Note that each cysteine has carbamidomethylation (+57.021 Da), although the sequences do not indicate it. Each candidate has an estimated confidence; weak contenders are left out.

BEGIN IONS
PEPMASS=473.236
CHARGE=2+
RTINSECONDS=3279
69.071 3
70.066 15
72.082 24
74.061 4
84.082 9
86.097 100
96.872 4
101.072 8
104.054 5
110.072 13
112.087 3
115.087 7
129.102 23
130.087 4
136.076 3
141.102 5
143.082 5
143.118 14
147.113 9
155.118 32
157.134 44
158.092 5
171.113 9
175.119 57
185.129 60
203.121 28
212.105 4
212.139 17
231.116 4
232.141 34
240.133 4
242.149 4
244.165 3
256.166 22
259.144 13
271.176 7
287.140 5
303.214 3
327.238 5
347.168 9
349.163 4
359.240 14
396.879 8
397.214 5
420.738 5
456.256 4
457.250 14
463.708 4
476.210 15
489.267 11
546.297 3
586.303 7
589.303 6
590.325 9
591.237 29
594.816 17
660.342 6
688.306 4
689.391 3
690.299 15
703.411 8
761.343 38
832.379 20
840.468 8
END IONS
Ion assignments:
175.119: y1 +R
232.141: y2 +G
347.168: y3 +N[+0.9840]
476.210: y4 +E
591.237: y5 +D
690.299: y6 +V
761.343: y7 +A
832.379: y8 +A
185.129: b2 +IA
256.166: b3 +A
158.092: y1-NH3
157.134: a2
115.087: int(AA-CO)
143.082: int(AA)
143.118: int(AV-CO)
171.113: int(AV)
242.149: int(AAV)
72.082: V immonium
86.097: L/I immonium
112.087: R-NH3 immonium
Candidates, best first:
- IAAVDEN[+0.9840]GR [confident]
Theoretical neutral mass: 944.4563 Da | Explained intensity: 58% | Backbone bonds with an ion: 8 of 8 | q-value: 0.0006 | Residues whose order the peaks leave open: none

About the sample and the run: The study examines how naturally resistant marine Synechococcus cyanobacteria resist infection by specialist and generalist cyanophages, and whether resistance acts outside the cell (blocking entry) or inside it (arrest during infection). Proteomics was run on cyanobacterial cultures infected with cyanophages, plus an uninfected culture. The sample: organism: Synechococcus; treatment: cyanophage infection. Enzyme used for proteolysis: trypsin. Instrument and fragmentation method: Q Exactive, HCD.